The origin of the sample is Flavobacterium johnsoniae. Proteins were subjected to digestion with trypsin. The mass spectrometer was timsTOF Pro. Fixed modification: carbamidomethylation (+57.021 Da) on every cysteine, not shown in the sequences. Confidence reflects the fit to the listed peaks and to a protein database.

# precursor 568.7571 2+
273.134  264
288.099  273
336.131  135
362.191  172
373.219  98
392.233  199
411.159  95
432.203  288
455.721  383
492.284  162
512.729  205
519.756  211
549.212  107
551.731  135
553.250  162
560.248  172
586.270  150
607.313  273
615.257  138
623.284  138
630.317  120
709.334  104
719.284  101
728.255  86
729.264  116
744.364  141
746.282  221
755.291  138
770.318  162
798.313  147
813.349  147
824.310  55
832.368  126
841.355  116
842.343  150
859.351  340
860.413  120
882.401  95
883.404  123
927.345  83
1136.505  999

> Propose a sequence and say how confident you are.
- NDYHDTIMK (high, 99%)

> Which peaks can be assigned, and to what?
492.284: y4, 560.248: prec-NH3++, 607.313: y5, 728.255: b6-H2O, 744.364: y6, 746.282: b6, 841.355: b7-H2O, 842.343: b7-NH3, 859.351: b7, 1136.505: prec

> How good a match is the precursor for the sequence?
Calculated m/z: 568.7557; error: +2.5 ppm.

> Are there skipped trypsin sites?
Count: 0.